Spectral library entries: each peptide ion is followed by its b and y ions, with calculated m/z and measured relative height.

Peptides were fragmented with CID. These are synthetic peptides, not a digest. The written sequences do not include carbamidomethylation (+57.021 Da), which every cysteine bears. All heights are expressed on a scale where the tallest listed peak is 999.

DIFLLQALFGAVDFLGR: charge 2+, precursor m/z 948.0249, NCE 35
* m=345.224 i=105 (y3)
* m=376.187 i=131 (b3)
* m=417.727 i=79 (y8++)
* m=489.271 i=158 (b4)
* m=491.261 i=79 (y9++)
* m=492.293 i=131 (y4)
* m=583.322 i=105 (y11++)
* m=602.355 i=210 (b5)
* m=607.320 i=447 (y5)
* m=647.351 i=105 (y12++)
* m=703.893 i=131 (y13++)
* m=706.388 i=289 (y6)
* m=730.413 i=263 (b6)
* m=760.435 i=131 (y14++)
* m=777.425 i=368 (y7)
* m=801.451 i=500 (b7)
* m=833.969 i=184 (y15++)
* m=834.447 i=999 (y8)
* m=890.511 i=79 (y16++)
* m=914.535 i=368 (b8)
* m=981.515 i=447 (y9)
* m=1061.603 i=605 (b9)
* m=1094.599 i=289 (y10)
* m=1118.625 i=131 (b10)
* m=1165.636 i=210 (y11)
* m=1189.662 i=289 (b11)
* m=1288.730 i=237 (b12)
* m=1293.695 i=105 (y12)
* m=1403.757 i=79 (b13)
* m=1406.779 i=79 (y13)
* m=1519.863 i=105 (y14)
* m=1550.825 i=53 (b14)
* m=1663.909 i=158 (b15)

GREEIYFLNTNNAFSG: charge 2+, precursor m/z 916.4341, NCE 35
* m=310.140 i=40 (y3)
* m=343.172 i=10 (b3)
* m=381.177 i=10 (y4)
* m=472.215 i=150 (b4)
* m=495.220 i=20 (y5)
* m=585.299 i=400 (b5)
* m=609.263 i=50 (y6)
* m=612.306 i=10 (b10++)
* m=669.328 i=10 (b11++)
* m=710.310 i=150 (y7)
* m=726.349 i=60 (b12++)
* m=748.362 i=649 (b6)
* m=761.868 i=340 (b13++)
* m=824.353 i=430 (y8)
* m=835.402 i=699 (b14++)
* m=878.918 i=430 (b15++)
* m=887.923 i=30 (y15++)
* m=895.431 i=450 (b7)
* m=937.437 i=240 (y9)
* m=1008.515 i=999 (b8)
* m=1084.506 i=330 (y10)
* m=1122.558 i=380 (b9)
* m=1223.605 i=170 (b10)
* m=1247.569 i=320 (y11)
* m=1337.648 i=100 (b11)
* m=1360.653 i=30 (y12)
* m=1451.691 i=90 (b12)
* m=1522.729 i=210 (b13)

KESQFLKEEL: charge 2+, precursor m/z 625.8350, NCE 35
* m=258.145 i=130 (b2)
* m=261.145 i=50 (y2)
* m=345.177 i=80 (b3)
* m=389.721 i=30 (y6++)
* m=390.187 i=70 (y3)
* m=431.245 i=20 (b7++)
* m=473.235 i=90 (b4)
* m=495.766 i=320 (b8++)
* m=497.266 i=20 (y8++)
* m=518.282 i=689 (y4)
* m=560.288 i=999 (b9++)
* m=631.366 i=110 (y5)
* m=733.388 i=929 (b6)
* m=778.435 i=260 (y6)
* m=861.483 i=699 (b7)
* m=906.493 i=40 (y7)
* m=990.525 i=290 (b8)
* m=993.525 i=450 (y8)
* m=1119.568 i=30 (b9)
* m=1122.568 i=340 (y9)

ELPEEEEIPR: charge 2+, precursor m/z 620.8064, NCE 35
* m=243.134 i=20 (b2)
* m=272.172 i=170 (y2)
* m=385.256 i=40 (y3)
* m=499.743 i=999 (y8++)
* m=514.298 i=30 (y4)
* m=643.341 i=40 (y5)
* m=727.314 i=10 (b6)
* m=772.384 i=30 (y6)
* m=856.357 i=10 (b7)
* m=969.441 i=50 (b8)
* m=998.479 i=100 (y8)

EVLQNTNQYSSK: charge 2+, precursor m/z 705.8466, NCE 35
* m=229.118 i=50 (b2)
* m=234.145 i=50 (y2)
* m=321.177 i=220 (y3)
* m=342.202 i=50 (b3)
* m=470.261 i=70 (b4)
* m=471.220 i=10 (y8++)
* m=484.240 i=270 (y4)
* m=535.249 i=300 (y9++)
* m=584.304 i=190 (b5)
* m=591.791 i=999 (y10++)
* m=612.299 i=110 (y5)
* m=641.325 i=20 (y11++)
* m=685.352 i=50 (b6)
* m=726.342 i=280 (y6)
* m=799.394 i=20 (b7)
* m=827.389 i=280 (y7)
* m=927.453 i=80 (b8)
* m=941.432 i=729 (y8)
* m=1069.491 i=300 (y9)
* m=1090.516 i=100 (b9)
* m=1177.548 i=30 (b10)
* m=1182.575 i=100 (y10)
* m=1264.580 i=10 (b11)

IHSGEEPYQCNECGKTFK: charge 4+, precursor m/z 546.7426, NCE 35
* m=251.150 i=20 (b2)
* m=262.627 i=10 (b5++)
* m=327.148 i=100 (b6++)
* m=375.674 i=110 (b7++)
* m=381.836 i=30 (y9+++)
* m=424.522 i=100 (y10+++)
* m=435.213 i=20 (y7++)
* m=457.206 i=150 (b8++)
* m=492.234 i=50 (y8++)
* m=511.227 i=999 (y12+++)
* m=521.235 i=130 (b9++)
* m=524.246 i=60 (b5)
* m=572.250 i=320 (y9++)
* m=601.251 i=10 (b10++)
* m=636.279 i=519 (y10++)
* m=645.273 i=30 (y16+++)
* m=653.289 i=290 (b6)
* m=717.811 i=120 (y11++)
* m=750.342 i=20 (b7)
* m=766.337 i=390 (y12++)
* m=913.405 i=30 (b8)

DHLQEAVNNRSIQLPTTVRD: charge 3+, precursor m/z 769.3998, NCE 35
* m=253.093 i=130 (b2)
* m=366.177 i=130 (b3)
* m=494.236 i=40 (b4)
* m=589.289 i=50 (b10++)
* m=591.310 i=20 (y5)
* m=623.278 i=80 (b5)
* m=632.805 i=30 (b11++)
* m=643.365 i=30 (y11++)
* m=688.362 i=230 (y6)
* m=689.347 i=140 (b12++)
* m=694.315 i=120 (b6)
* m=700.386 i=70 (y12++)
* m=753.376 i=80 (b13++)
* m=757.408 i=150 (y13++)
* m=793.384 i=60 (b7)
* m=801.446 i=130 (y7)
* m=806.942 i=210 (y14++)
* m=809.918 i=200 (b14++)
* m=842.460 i=410 (y15++)
* m=858.445 i=20 (b15++)
* m=907.427 i=509 (b8)
* m=908.969 i=30 (b16++)
* m=929.505 i=100 (y8)
* m=959.492 i=10 (b17++)
* m=971.011 i=929 (y17++)
* m=1021.470 i=10 (b9)
* m=1027.553 i=999 (y18++)
* m=1042.589 i=20 (y9)
* m=1129.621 i=20 (y10)

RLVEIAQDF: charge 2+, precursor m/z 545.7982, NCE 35
* m=166.086 i=110 (y1)
* m=270.192 i=30 (b2)
* m=281.113 i=549 (y2)
* m=306.197 i=10 (b5++)
* m=341.716 i=100 (b6++)
* m=369.261 i=220 (b3)
* m=405.745 i=90 (b7++)
* m=409.172 i=250 (y3)
* m=463.259 i=509 (b8++)
* m=480.209 i=619 (y4)
* m=498.303 i=190 (b4)
* m=593.293 i=140 (y5)
* m=611.388 i=999 (b5)
* m=682.425 i=549 (b6)
* m=722.336 i=110 (y6)
* m=810.483 i=939 (b7)
* m=821.404 i=20 (y7)
* m=925.510 i=460 (b8)

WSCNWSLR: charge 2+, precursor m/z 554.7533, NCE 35
* m=175.119 i=200 (y1)
* m=274.119 i=257 (b2)
* m=288.203 i=257 (y2)
* m=375.235 i=999 (y3)
* m=418.198 i=228 (y6++)
* m=434.149 i=114 (b3)
* m=461.714 i=57 (y7++)
* m=548.192 i=143 (b4)
* m=561.314 i=257 (y4)
* m=675.357 i=428 (y5)
* m=734.271 i=114 (b5)
* m=821.304 i=29 (b6)
* m=835.388 i=913 (y6)
* m=922.420 i=371 (y7)
* m=934.388 i=86 (b7)

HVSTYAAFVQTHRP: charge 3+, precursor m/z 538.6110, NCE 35
* m=237.135 i=120 (b2)
* m=255.643 i=20 (y4++)
* m=294.642 i=10 (b5++)
* m=319.672 i=10 (y5++)
* m=330.161 i=20 (b6++)
* m=365.680 i=30 (b7++)
* m=369.206 i=50 (y6++)
* m=425.214 i=30 (b4)
* m=439.214 i=40 (b8++)
* m=442.741 i=80 (y7++)
* m=478.259 i=60 (y8++)
* m=488.748 i=60 (b9++)
* m=510.278 i=200 (y4)
* m=513.778 i=10 (y9++)
* m=588.278 i=30 (b5)
* m=595.309 i=30 (y10++)
* m=603.301 i=20 (b11++)
* m=638.337 i=220 (y5)
* m=645.833 i=50 (y11++)
* m=659.315 i=80 (b6)
* m=671.831 i=10 (b12++)
* m=689.349 i=999 (y12++)
* m=730.352 i=220 (b7)
* m=737.405 i=120 (y6)
* m=738.883 i=180 (y13++)
* m=749.881 i=30 (b13++)
* m=877.420 i=120 (b8)
* m=884.474 i=50 (y7)
* m=955.511 i=20 (y8)
* m=976.489 i=20 (b9)
* m=1104.547 i=20 (b10)